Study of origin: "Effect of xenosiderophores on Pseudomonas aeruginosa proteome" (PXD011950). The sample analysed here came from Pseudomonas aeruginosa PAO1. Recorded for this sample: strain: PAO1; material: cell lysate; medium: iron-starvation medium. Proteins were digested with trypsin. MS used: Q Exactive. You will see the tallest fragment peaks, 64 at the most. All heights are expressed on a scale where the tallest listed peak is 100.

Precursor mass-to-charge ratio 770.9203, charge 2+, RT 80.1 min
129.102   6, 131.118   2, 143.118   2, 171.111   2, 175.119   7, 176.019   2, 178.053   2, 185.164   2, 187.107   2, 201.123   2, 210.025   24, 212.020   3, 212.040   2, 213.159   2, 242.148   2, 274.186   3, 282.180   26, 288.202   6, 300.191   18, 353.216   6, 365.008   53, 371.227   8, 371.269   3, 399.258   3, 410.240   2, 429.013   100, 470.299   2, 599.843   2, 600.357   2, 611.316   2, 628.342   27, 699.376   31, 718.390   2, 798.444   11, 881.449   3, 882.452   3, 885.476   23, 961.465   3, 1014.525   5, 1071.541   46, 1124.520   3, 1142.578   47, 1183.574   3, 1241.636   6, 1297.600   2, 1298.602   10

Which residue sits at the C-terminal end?
R, that is, arginine.

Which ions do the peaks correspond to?
143.118	internal VA-28
171.111	internal VA
175.119	y1
185.164	internal LV-28
187.107	b2
201.123	internal SL
213.159	internal LV
282.180	b3-18
300.191	b3
371.227	internal SLVA
399.258	b4
470.299	b5
611.316	y6-17
628.342	y6
699.376	y7
798.444	y8
885.476	y9
1014.525	y10
1071.541	y11
1142.578	y12
1241.636	y13

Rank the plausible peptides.
VSLVAGESVAPGAVER (near certain)

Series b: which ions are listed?
b2, b3, b4 and b5.

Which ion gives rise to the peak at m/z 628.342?
That peak, m/z 628.342, is y6: the last 6 residues (PGAVER), charge 1+.

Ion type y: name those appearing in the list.
y1, y6, y7, y8, y9, y10, y11, y12 and y13.